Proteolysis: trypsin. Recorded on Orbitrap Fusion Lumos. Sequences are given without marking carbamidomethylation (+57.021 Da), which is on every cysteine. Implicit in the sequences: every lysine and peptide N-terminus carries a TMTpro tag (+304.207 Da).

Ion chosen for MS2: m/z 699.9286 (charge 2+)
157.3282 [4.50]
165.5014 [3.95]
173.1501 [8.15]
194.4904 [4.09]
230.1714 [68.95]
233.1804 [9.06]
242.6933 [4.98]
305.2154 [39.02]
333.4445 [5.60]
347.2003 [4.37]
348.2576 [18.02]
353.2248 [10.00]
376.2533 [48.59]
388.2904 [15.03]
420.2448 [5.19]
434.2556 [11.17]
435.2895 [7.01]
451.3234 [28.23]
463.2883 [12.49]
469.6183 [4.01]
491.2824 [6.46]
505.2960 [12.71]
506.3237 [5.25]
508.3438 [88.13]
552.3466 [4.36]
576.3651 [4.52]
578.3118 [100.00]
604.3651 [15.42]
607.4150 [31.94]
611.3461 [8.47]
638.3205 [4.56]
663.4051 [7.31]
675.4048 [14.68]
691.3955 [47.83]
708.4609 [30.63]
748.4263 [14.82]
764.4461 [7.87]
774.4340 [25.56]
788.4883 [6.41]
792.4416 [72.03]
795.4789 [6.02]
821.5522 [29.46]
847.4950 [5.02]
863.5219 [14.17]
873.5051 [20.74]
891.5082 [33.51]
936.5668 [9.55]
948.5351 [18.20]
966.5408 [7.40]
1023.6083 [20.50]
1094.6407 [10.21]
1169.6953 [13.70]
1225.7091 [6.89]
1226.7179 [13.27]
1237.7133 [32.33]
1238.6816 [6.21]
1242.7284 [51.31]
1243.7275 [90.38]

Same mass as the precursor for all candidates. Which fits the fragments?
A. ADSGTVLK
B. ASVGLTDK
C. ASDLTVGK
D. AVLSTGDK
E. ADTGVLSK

Choice C, ASDLTVGK.

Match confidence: 0.99
Peak annotations:
305.2154: whole tag
348.2576: a1
376.2533: b1
435.2895: a2
451.3234: y1
463.2883: b2
508.3438: y2
578.3118: b3
607.4150: y3
663.4051: a4
691.3955: b4
708.4609: y4
764.4461: a5
774.4340: b5-H2O
792.4416: b5
821.5522: y5
863.5219: a6
873.5051: b6-H2O
891.5082: b6
936.5668: y6
948.5351: b7
1023.6083: y7
Likely interfering peptide: EAVAICK/2 at m/z 699.92, with b2 505.2960, b3 604.3651, b4 675.4048, b5 788.4883, y4 795.4789